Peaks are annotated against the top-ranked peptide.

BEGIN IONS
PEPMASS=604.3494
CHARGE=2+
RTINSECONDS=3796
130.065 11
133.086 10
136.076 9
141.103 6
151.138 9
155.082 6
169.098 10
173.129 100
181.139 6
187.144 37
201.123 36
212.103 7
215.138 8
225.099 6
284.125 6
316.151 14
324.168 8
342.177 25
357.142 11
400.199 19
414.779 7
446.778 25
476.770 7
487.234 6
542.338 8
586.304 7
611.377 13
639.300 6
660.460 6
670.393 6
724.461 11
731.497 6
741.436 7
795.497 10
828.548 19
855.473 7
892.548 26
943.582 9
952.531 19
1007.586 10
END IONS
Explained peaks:
  151.138 y(1) +K[Label:2H(4)]
  611.377 y(5)
  724.461 y(6) +L
  795.497 y(7) +A
  892.548 y(8) +P
  446.778 y(8)^2
  1007.586 y(9) +D
  201.123 b(2) +SI
  316.151 b(3) +D
  660.460 y(6)-64
  731.497 y(7)-64
  828.548 y(8)-64
  414.779 y(8)-64^2
  943.582 y(9)-64
  173.129 a(2)
  141.103 PA-28 internal
  169.098 PA internal
  284.125 DPA internal
Top hit: SIDPALSM[Oxidation]LIK[Label:2H(4)]
ID confidence: almost certain, 99%
Molecular formula: C53H90[2H]4N12O17S; Matched intensity: 58%; Cleavages seen: 6 of 10; Protein: ESF1 homolog (ESF1, Q9H501); Protein positions: 823-833; Neutral mass: 1206.684 Da; Residues whose order the peaks leave open: S1-I2, S7-I10

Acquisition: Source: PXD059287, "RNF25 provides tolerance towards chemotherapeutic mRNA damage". Species sampled: Homo sapiens. Experimental condition: strain: HAP1; material: cells; dose: 5 µM; time: 4 hours; extract: diGly (ubiquitin remnant) peptide enrichment. Protease used: trypsin. Instrument: Q Exactive Plus, HCD.